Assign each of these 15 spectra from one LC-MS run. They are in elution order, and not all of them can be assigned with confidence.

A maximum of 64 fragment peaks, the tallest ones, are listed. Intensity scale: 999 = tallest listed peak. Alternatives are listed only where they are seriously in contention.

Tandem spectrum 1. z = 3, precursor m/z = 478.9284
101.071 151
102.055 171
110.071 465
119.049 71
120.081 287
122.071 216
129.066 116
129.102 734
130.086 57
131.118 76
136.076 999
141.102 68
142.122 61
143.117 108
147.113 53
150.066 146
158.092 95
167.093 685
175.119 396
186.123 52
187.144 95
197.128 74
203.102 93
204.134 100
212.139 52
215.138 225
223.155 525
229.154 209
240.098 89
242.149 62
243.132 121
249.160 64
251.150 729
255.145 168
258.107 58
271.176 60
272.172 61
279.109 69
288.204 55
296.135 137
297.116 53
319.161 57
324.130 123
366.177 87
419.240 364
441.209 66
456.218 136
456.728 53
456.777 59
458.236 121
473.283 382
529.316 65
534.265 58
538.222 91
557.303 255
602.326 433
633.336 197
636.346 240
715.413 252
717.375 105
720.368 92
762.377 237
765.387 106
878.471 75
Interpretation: no peptide assigned

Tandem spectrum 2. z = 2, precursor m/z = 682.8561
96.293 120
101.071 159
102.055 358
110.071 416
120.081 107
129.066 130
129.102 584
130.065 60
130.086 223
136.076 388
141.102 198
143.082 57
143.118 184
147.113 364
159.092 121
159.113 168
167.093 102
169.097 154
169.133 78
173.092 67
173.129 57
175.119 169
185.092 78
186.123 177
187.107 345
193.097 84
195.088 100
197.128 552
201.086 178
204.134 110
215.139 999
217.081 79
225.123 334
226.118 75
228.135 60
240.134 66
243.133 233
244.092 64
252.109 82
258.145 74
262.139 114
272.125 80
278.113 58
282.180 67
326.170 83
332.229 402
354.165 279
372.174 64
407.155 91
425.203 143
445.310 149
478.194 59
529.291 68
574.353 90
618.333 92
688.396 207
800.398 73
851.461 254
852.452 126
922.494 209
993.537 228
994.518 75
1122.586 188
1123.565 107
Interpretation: EIEAAYNELK(cam)K - 75%
Peak labels: a1 (102.055) | y1-H2O (129.102) | y1-NH3 (130.086) | Y immonium (136.076) | int AA (143.082) | y1 (147.113) | int EA-CO (173.092) | int EA (201.086) | a2 (215.139) | b2-H2O (225.123) | b2 (243.133) | int NE (244.092) | int EAA (272.125) | int YN (278.113) | y2 (332.229) | b3-H2O (354.165) | b3 (372.174) | int YNE (407.155) | b4-H2O (425.203) | y3 (445.310) | int AYNE (478.194) | y4 (574.353) | y10^2 (618.333) | y5 (688.396) | y6 (851.461) | y7 (922.494) | y8 (993.537) | y9 (1122.586)

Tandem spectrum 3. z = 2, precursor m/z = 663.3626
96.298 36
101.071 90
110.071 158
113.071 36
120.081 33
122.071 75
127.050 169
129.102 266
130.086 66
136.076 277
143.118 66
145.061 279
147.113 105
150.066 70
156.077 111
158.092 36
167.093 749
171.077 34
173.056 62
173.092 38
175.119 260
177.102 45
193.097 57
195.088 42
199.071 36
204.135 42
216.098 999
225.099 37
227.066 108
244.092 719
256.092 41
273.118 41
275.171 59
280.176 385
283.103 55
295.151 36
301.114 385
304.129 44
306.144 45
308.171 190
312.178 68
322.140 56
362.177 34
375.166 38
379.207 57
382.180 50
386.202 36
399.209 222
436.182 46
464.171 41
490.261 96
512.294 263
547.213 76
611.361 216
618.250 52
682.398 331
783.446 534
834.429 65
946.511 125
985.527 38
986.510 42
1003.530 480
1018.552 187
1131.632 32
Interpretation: (cam)-HIALSGSISQGAK - 50%; alternatively H(cam)IALSGSISQGAK - 25%
The fragments leave the site open.
Peak labels (top candidate): Q immonium (101.071) | H immonium (110.071) | y1-H2O (129.102) | y1-NH3 (130.086) | y1 (147.113) | a1 (167.093) | b1 (195.088) | int SQG (273.118) | y3 (275.171) | a2 (280.176) | b2 (308.171) | b3 (379.207) | y4-NH3 (386.202) | y5 (490.261) | y9 (834.429) | y11 (1018.552) | y12 (1131.632)

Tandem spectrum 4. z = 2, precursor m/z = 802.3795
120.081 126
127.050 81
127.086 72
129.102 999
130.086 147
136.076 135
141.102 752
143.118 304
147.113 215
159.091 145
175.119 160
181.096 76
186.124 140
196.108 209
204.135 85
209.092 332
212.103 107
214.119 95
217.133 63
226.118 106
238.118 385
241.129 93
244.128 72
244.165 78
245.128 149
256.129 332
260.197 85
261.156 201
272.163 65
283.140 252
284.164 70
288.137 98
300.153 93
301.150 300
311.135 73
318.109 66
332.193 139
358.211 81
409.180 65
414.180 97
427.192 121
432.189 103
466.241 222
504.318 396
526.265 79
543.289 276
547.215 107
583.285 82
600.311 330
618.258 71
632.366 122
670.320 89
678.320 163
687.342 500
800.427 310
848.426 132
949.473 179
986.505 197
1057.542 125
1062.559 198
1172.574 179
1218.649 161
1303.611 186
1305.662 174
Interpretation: (cam)-DKMDAWLSGPNANK - 70%
Peak labels: y1-H2O (129.102) | y1-NH3 (130.086) | y1 (147.113) | W immonium (159.091) | y2-NH3 (244.128) | y2 (261.156) | b2-H2O (283.140) | b2 (301.150) | int MDA (318.109) | y3 (332.193) | b3-H2O (414.180) | b3 (432.189) | y5-NH3 (526.265) | y5 (543.289) | b4 (547.215) | y6-NH3 (583.285) | y6 (600.311) | b5 (618.258) | y7-NH3 (670.320) | y7 (687.342) | y8 (800.427) | y9 (986.505) | y10 (1057.542) | y11 (1172.574) | y12 (1303.611)

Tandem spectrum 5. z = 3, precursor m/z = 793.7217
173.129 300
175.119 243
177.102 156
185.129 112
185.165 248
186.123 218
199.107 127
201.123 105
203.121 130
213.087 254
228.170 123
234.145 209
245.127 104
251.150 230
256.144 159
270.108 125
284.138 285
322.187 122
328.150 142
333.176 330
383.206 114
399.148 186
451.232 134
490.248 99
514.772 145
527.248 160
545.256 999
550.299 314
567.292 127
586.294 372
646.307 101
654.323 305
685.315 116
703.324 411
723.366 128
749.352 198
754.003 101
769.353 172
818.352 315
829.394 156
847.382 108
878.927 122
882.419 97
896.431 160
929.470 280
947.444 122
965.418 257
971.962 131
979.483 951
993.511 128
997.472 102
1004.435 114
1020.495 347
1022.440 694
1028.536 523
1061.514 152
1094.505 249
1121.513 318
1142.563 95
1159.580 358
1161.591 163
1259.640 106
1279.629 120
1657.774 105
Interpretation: ALQTAGK(cam)SDVMVVGFDGTPDGEK - 40%; alternatively ALQTAGKSD(cam)VMVVGFDGTPDGEK - 20%; alternatively (cam)-ALQTAGKSDVMVVGFDGTPDGEK - 15%
The fragments leave the site open.
Peak labels (top candidate): b2 (185.129) | int PDG (270.108) | y3 (333.176) | int PDGE (399.148) | b10^2 (514.772) | y5-H2O (527.248) | y5 (545.256) | y6 (646.307) | y7-H2O (685.315) | y7 (703.324) | y8 (818.352) | b9 (929.470) | y9 (965.418) | y10-H2O (1004.435) | y10 (1022.440) | b10 (1028.536) | y11 (1121.513) | b11-NH3 (1142.563) | b11 (1159.580)

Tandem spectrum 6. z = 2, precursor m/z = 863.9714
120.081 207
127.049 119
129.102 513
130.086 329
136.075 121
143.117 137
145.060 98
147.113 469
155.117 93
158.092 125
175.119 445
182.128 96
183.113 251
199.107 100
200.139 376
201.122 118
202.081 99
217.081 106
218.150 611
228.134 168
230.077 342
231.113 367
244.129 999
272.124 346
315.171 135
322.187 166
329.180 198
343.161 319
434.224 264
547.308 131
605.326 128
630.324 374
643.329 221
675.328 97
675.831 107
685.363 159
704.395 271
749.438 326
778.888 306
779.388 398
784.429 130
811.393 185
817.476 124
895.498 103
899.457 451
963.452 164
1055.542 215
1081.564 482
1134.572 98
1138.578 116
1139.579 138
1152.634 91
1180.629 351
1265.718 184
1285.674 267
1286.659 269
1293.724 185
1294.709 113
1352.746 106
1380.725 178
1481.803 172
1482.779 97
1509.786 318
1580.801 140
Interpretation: (cam)-GDLVSRPIGEVLSEAK - 50%; alternatively GD(cam)LVSRPIGEVLSEAK - 15%
The fragments leave the site open.
Peak labels (top candidate): y1-H2O (129.102) | y1-NH3 (130.086) | y1 (147.113) | y2-H2O (200.139) | y2-NH3 (201.122) | a2 (202.081) | y2 (218.150) | b2 (230.077) | y3-H2O (329.180) | b3 (343.161) | y4 (434.224) | y5 (547.308) | b6 (685.363) | y14^2 (749.438) | b8 (895.498) | b10 (1081.564) | a11 (1152.634) | b11 (1180.629) | a12 (1265.718) | b12 (1293.724) | a14 (1481.803) | b14 (1509.786)

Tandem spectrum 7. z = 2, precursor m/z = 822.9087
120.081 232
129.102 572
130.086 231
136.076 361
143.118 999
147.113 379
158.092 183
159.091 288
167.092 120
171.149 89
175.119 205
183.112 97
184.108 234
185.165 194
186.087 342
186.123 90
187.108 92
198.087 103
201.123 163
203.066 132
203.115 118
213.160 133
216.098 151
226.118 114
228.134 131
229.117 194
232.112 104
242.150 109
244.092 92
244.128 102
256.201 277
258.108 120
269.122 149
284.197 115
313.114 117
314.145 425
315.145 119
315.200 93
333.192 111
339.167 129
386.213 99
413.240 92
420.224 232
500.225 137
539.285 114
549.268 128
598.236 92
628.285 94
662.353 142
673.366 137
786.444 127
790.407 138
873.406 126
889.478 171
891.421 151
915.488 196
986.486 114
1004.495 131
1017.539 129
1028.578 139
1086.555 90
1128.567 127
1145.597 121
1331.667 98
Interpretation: (cam)-AGQWQQVQLESWK - 75%
Peak labels: y1-H2O (129.102) | y1-NH3 (130.086) | y1 (147.113) | a2 (158.092) | W immonium (159.091) | b2 (186.087) | b3 (314.145) | y2 (333.192) | y3 (420.224) | b4 (500.225) | y4 (549.268) | b5 (628.285) | y5 (662.353) | y6 (790.407) | y7 (889.478) | y8 (1017.539) | y9-NH3 (1128.567) | y9 (1145.597) | y10 (1331.667)

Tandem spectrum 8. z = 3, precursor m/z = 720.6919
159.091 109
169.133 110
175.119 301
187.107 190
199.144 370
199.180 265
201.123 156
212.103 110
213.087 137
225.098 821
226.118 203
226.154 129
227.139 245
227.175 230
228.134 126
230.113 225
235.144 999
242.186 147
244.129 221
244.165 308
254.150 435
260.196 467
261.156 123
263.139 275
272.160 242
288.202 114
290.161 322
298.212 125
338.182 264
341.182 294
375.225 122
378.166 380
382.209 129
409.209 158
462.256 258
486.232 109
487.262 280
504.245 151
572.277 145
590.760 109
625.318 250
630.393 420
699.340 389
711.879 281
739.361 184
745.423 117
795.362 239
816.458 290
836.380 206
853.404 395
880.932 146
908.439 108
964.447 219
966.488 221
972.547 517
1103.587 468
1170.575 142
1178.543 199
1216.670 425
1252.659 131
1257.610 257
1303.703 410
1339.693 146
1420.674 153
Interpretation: (cam)-ITQPDKYSGFLNNYSDLK - 70%
Peak labels: y2-H2O (242.186) | a2 (244.165) | b2-H2O (254.150) | y2 (260.196) | b2 (272.160) | int PDK (341.182) | y3 (375.225) | b3-H2O (382.209) | y4 (462.256) | int PDKY (504.245) | y5 (625.318) | y6 (739.361) | y7-NH3 (836.380) | y7 (853.404) | y15^2 (880.932) | y8 (966.488) | y10 (1170.575) | y11 (1257.610) | y12 (1420.674)

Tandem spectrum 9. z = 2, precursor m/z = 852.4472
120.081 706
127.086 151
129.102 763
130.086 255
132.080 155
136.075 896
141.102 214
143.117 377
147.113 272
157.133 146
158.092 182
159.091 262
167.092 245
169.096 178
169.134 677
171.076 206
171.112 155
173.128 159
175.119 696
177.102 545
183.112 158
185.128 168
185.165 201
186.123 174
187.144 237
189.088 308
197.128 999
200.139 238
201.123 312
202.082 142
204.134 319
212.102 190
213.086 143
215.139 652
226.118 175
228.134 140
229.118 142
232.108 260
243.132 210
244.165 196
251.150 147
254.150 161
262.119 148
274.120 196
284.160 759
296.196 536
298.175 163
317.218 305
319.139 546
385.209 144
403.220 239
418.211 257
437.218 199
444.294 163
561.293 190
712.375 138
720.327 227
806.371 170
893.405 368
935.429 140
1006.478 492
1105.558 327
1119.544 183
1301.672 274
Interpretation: STLTPVVISNMD(cam)EIK - 25%; alternatively STLTPVVISNMDE(cam)IK - 25%; alternatively STLTPVVISNMDEIK(cam) - 10%
The fragments leave the site open.
Peak labels (top candidate): y1-H2O (129.102) | y1-NH3 (130.086) | y1 (147.113) | b2-H2O (171.076) | b2 (189.088) | b3-H2O (284.160) | int PVV (296.196) | int TPV (298.175) | b4-H2O (385.209) | b4 (403.220) | y4 (561.293) | y6 (806.371) | y7 (893.405) | y8 (1006.478) | y9 (1105.558) | y11 (1301.672)

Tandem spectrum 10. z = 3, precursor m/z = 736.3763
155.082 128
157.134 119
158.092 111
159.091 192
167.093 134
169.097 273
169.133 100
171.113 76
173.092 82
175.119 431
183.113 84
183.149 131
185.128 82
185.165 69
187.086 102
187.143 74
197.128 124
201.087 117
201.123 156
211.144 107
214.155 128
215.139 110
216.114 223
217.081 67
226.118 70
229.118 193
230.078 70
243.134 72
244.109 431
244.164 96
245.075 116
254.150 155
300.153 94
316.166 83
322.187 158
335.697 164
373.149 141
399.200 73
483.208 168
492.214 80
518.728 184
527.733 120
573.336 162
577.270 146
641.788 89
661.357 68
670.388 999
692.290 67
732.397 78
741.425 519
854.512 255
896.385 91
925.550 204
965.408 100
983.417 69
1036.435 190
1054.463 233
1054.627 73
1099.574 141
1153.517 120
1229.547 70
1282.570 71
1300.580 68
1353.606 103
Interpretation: no reliable match

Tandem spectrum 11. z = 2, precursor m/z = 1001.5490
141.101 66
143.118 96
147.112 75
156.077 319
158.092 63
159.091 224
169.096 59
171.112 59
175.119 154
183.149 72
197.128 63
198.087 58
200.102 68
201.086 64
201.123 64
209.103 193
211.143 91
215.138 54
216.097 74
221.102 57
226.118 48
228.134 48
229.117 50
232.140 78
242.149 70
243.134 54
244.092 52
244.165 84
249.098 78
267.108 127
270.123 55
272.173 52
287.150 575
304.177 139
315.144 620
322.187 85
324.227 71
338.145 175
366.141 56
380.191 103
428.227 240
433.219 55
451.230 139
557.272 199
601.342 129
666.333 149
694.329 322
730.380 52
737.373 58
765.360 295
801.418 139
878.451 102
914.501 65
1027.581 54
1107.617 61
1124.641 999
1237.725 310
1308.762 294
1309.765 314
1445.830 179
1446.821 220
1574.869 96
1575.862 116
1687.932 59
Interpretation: (cam)-AWLEHALPLIAEQLQGR - 75%
Peak labels: y1-NH3 (158.092) | W immonium (159.091) | y1 (175.119) | int LP-CO (183.149) | int AE (201.086) | int HA (209.103) | int LP (211.143) | int LE-CO (215.138) | y2 (232.140) | int QL (242.149) | int LE (243.134) | int EH-H2O (249.098) | int EH (267.108) | a2 (287.150) | b2 (315.144) | int HAL (322.187) | int LPL (324.227) | int EHA (338.145) | int LEH (380.191) | b3 (428.227) | int LEHA (451.230) | b4 (557.272) | y5 (601.342) | a5 (666.333) | b5 (694.329) | y6 (730.380) | a6 (737.373) | b6 (765.360) | y7 (801.418) | b7 (878.451) | y8 (914.501) | y9 (1027.581) | y10-NH3 (1107.617) | y10 (1124.641) | y11 (1237.725) | y12 (1308.762) | y12 isotope (1309.765) | y13 (1445.830) | y13 isotope (1446.821) | y14 (1574.869) | y14 isotope (1575.862) | y15 (1687.932)

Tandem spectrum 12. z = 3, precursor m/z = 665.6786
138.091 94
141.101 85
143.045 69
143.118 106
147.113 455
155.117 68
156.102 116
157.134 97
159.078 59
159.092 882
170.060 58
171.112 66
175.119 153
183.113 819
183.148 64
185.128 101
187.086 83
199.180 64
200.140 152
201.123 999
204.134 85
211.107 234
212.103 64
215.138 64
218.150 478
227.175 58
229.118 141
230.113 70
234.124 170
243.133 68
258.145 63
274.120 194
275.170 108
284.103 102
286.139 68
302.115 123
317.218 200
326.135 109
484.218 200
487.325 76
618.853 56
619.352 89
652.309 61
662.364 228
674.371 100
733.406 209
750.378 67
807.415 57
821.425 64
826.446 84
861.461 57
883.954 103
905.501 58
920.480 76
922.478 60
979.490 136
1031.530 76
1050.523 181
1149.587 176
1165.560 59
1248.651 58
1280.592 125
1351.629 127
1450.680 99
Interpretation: EVDWTQLDH(cam)VIDAVVAK - 60%; alternatively EVDWTQLD(cam)HVIDAVVAK - 10%
The fragments leave the site open.
Peak labels (top candidate): int AV-CO (143.118) | y1 (147.113) | W immonium (159.092) | int AV (171.112) | y2-H2O (200.140) | a2 (201.123) | b2-H2O (211.107) | int TQ-H2O (212.103) | y2 (218.150) | b2 (229.118) | int TQ (230.113) | int DW-CO (274.120) | int DAV (286.139) | int DW (302.115) | y3 (317.218) | b3-H2O (326.135) | y5 (487.325) | y11^2 (618.853) | y12-NH3^2 (674.371) | y13^2 (733.406) | y14^2 (826.446) | y15^2 (883.954) | b10 (1280.592)

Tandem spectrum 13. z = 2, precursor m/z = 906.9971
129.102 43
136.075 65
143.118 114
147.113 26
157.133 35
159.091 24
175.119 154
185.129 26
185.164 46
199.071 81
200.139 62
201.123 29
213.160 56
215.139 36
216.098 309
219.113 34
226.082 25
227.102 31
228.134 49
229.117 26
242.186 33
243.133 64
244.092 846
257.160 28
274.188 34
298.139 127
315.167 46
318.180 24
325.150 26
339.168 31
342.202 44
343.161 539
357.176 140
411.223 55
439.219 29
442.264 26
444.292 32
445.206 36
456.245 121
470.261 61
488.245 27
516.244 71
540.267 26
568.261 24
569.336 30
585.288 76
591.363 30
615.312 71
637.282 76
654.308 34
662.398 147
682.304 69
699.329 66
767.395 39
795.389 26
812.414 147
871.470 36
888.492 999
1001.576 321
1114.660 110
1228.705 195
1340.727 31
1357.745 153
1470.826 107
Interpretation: (cam)-GEVLENLIPEAFAVVR - 65%; alternatively GE(cam)VLENLIPEAFAVVR - 5%
The fragments leave the site open.
Peak labels (top candidate): y1 (175.119) | int VL-CO (185.164) | int NL-CO (200.139) | int EV-CO (201.123) | int VL (213.160) | int LE-CO (215.139) | a2 (216.098) | int AF (219.113) | b2-H2O (226.082) | int PE (227.102) | int NL (228.134) | int EV (229.117) | int LE (243.133) | b2 (244.092) | y2-NH3 (257.160) | y2 (274.188) | int PEA (298.139) | a3 (315.167) | int FAV (318.180) | b3-H2O (325.150) | int LEN-H2O (339.168) | int EVL (342.202) | b3 (343.161) | int LEN (357.176) | int IPEA (411.223) | y4 (444.292) | int PEAF (445.206) | b4 (456.245) | int LENL (470.261) | int PEAFA (516.244) | b5 (585.288) | y5 (591.363) | int PEAFAV (615.312) | y6 (662.398) | b6-NH3 (682.304) | b6 (699.329) | b7-NH3 (795.389) | b7 (812.414) | y8-NH3 (871.470) | y8 (888.492) | y9 (1001.576) | y10 (1114.660) | y11 (1228.705) | y12-NH3 (1340.727) | y12 (1357.745) | y13 (1470.826)

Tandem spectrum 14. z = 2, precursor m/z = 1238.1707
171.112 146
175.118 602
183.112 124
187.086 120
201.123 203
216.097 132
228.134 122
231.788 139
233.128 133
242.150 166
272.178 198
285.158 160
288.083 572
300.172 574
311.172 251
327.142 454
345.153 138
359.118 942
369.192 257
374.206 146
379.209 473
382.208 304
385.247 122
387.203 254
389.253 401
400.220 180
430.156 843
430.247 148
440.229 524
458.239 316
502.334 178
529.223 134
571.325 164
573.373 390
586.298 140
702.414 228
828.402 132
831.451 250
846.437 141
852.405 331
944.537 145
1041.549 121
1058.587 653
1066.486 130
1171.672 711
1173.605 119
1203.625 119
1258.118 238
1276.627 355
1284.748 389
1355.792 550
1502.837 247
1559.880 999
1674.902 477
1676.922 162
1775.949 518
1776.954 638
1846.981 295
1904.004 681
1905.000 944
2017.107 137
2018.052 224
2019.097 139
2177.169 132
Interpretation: IWSALGATDGFALLNLEEAITLR picked at isotope +1 - 50%; alternatively IWSAIGATDGFALLNLEEAITLR picked at isotope +1 - 50%
Leucine and isoleucine cannot be told apart here.
Peak labels (top candidate): int LG (171.112) | y1 (175.118) | int LN (228.134) | int ALG (242.150) | a2 (272.178) | b2 (300.172) | int WSA-H2O (327.142) | int WSA (345.153) | b3-H2O (369.192) | b3 (387.203) | y3 (389.253) | a4 (430.247) | b4-H2O (440.229) | b4 (458.239) | y4 (502.334) | b5 (571.325) | y5 (573.373) | y6 (702.414) | y7 (831.451) | y8 (944.537) | y9-NH3 (1041.549) | y9 (1058.587) | y10 (1171.672) | y11 (1284.748) | y12 (1355.792) | y13 (1502.837) | y14 (1559.880) | y15 (1674.902) | y16 (1775.949) | y16 isotope (1776.954) | y17 (1846.981) | y18 (1904.004) | y18 isotope (1905.000) | y19 (2017.107)

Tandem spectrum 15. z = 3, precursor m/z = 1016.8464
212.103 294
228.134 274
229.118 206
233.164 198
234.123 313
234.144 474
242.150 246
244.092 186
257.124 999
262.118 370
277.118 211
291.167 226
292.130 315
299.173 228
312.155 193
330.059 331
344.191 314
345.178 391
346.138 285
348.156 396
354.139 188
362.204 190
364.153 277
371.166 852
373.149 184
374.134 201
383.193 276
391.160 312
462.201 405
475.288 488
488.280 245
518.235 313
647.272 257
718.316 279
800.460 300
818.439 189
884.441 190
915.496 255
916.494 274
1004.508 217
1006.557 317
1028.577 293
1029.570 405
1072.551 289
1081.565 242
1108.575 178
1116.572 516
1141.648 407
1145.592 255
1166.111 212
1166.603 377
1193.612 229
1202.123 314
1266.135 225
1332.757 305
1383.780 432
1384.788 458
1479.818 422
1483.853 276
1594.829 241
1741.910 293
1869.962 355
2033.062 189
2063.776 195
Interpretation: (cam)-AQNFEAVAQYQFDFGLRPSLAYLQSK - 70%
Peak labels: int NF-CO (234.123) | y2 (234.144) | int LQ (242.150) | b2 (257.124) | int NF (262.118) | int FE (277.118) | int QY (292.130) | int VAQ (299.173) | y3-H2O (344.191) | y3-NH3 (345.178) | int FEA (348.156) | b3-NH3 (354.139) | y3 (362.204) | b3 (371.166) | int NFE-H2O (373.149) | int NFE (391.160) | y4 (475.288) | b4 (518.235) | b5 (647.272) | b6 (718.316) | y9 (1006.557) | y18-NH3^2 (1072.551) | y19^2 (1116.572) | y20^2 (1166.111) | y20^2 isotope (1166.603) | y22^2 (1266.135) | y12 (1332.757) | y13 (1479.818) | y14 (1594.829) | y15 (1741.910) | y16 (1869.962) | y17 (2033.062)

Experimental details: Derived from Escherichia coli. Peptides were generated by digestion with trypsin. MS instrument: Q Exactive | fragmentation: HCD.